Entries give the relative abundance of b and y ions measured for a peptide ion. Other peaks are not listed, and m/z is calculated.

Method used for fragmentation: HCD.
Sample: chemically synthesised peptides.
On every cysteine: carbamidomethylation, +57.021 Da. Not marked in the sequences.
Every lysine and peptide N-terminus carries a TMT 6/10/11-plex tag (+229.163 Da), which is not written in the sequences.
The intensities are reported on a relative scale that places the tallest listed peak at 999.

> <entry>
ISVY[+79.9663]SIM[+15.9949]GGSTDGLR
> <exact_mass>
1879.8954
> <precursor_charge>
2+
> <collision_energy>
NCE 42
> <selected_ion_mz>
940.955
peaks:
#1 175.119/360 "y1"
#2 288.203/40 "y2"
#3 343.254/410 "b1"
#4 345.224/999 "y3"
#5 430.286/340 "b2"
#6 460.251/120 "y4"
#7 529.355/180 "b3"
#8 561.299/50 "y5"
#9 648.331/30 "y6"
#10 705.353/40 "y7"
#11 762.374/110 "y8"
#12 772.384/90 "b4"
#13 859.416/80 "b5"
#14 972.500/50 "b6"
$$$$

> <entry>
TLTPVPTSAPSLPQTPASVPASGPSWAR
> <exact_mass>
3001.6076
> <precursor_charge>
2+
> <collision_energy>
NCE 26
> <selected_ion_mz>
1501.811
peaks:
#1 175.119/80 "y1"
#2 246.156/40 "y2"
#3 331.218/100 "b1"
#4 444.302/210 "b2"
#5 545.350/799 "b3"
#6 616.320/50 "y5"
#7 673.342/80 "y6"
#8 741.471/999 "b5"
#9 760.374/50 "y7"
#10 928.464/749 "y9"
#11 939.571/80 "b7"
#12 953.495/30 "y19++"
#13 1026.603/110 "b8"
#14 1027.532/60 "y10"
#15 1097.640/480 "b9"
#16 1114.564/40 "y11"
#17 1131.579/140 "y23++"
#18 1229.640/180 "y25++"
#19 1280.164/60 "y26++"
#20 1281.725/50 "b11"
#21 1282.654/230 "y13"
#22 1383.702/80 "y14"
#23 1394.809/380 "b12"
#24 1608.813/300 "y16"
#25 1720.968/70 "b15"
#26 1905.982/80 "y19"
$$$$

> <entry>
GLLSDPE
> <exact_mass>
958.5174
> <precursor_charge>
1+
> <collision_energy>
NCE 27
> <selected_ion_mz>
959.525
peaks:
#1 245.113/20 "y2"
#2 287.192/20 "b1"
#3 400.276/80 "b2"
#4 513.360/120 "b3"
#5 600.392/80 "b4"
#6 715.419/999 "b5"
$$$$

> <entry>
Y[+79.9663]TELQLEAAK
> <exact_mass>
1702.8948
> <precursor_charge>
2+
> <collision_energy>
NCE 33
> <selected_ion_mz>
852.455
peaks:
#1 376.276/999 "y1"
#2 447.313/619 "y2"
#3 473.200/509 "b1"
#4 518.350/919 "y3"
#5 574.248/180 "b2"
#6 647.393/470 "y4"
#7 703.290/440 "b3"
#8 760.477/460 "y5"
#9 816.374/400 "b4"
#10 888.535/280 "y6"
#11 944.433/400 "b5"
#12 1001.619/200 "y7"
#13 1057.517/190 "b6"
#14 1130.662/70 "y8"
#15 1186.559/270 "b7"
#16 1231.710/140 "y9"
#17 1257.597/160 "b8"
#18 1328.634/140 "b9"
$$$$

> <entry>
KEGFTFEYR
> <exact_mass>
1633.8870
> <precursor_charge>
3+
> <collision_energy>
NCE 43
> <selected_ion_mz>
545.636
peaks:
#1 175.119/589 "y1"
#2 294.218/60 "b1++"
#3 338.182/999 "y2"
#4 358.739/140 "b2++"
#5 387.250/170 "b3++"
#6 460.784/300 "b4++"
#7 467.225/50 "y3"
#8 511.308/470 "b5++"
#9 584.842/160 "b6++"
#10 587.428/20 "b1"
#11 614.293/70 "y4"
#12 649.363/160 "b7++"
#13 715.341/70 "y5"
#14 716.471/10 "b2"
#15 730.895/50 "b8++"
#16 773.492/10 "b3"
#17 862.409/20 "y6"
#18 919.431/110 "y7"
#19 1021.608/20 "b5"
#20 1048.473/60 "y8"
$$$$

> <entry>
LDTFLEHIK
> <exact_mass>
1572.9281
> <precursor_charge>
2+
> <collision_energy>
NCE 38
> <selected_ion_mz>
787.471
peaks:
#1 343.254/270 "b1"
#2 376.276/999 "y1"
#3 458.281/809 "b2"
#4 489.360/589 "y2"
#5 543.295/90 "b7++"
#6 559.329/310 "b3"
#7 599.837/10 "b8++"
#8 616.348/20 "y8++"
#9 626.419/599 "y3"
#10 706.397/450 "b4"
#11 755.461/270 "y4"
#12 819.481/390 "b5"
#13 868.545/170 "y5"
#14 948.524/729 "b6"
#15 1015.614/110 "y6"
#16 1085.583/370 "b7"
#17 1116.661/220 "y7"
#18 1198.667/130 "b8"
#19 1231.688/140 "y8"
$$$$